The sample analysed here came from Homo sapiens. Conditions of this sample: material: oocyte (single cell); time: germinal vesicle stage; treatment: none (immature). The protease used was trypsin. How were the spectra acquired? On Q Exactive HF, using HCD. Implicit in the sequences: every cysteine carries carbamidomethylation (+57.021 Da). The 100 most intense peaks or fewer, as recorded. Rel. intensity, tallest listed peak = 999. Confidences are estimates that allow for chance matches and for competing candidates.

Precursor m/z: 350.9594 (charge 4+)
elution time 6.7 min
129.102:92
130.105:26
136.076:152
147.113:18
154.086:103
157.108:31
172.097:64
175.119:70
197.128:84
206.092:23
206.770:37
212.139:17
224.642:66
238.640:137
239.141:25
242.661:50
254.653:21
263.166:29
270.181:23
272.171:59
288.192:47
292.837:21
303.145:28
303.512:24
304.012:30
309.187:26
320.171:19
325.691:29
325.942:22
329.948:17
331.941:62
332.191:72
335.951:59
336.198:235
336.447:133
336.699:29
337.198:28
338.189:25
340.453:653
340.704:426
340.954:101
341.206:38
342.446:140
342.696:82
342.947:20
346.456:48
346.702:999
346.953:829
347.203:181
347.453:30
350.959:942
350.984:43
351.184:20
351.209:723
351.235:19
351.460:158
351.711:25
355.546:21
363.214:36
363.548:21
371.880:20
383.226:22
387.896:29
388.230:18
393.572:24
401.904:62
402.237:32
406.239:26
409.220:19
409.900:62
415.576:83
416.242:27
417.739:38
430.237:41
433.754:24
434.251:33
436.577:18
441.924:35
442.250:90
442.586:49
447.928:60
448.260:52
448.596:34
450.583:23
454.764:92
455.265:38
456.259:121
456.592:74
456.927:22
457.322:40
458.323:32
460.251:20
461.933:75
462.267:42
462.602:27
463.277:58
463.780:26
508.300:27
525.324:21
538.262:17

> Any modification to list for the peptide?
No, none.

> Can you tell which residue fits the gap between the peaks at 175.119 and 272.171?
A difference of 97.052 is observed; it matches proline (P), residue mass 97.053.

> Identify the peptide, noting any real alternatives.
YRRPFRPRPR - 0.90

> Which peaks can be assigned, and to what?
ion	m/z
precursor-17^4	346.702
precursor^4	350.959
precursor-17^4 isotope	346.953
precursor^4 isotope	351.209
precursor-17^4 2nd isotope	347.203
precursor^4 2nd isotope	351.460
imm Y	136.076
b3^2	238.640
y7-17^2	454.764
y1	175.119
y2	272.171
y7^2	463.277
precursor-18^4	346.456
b6-17^2	430.237
y7-17^2 isotope	455.265
y1-18	157.108
precursor-17^4 3rd isotope	347.453
y4^2	263.166
b2-17	303.145
y4-17	508.300
y6-17^2	406.239
y7^3	309.187
y7^2 isotope	463.780
b3^2 isotope	239.141
precursor^4 3rd isotope	351.711
y4-17^2	254.653
y4	525.324
b6^3	292.837
b2	320.171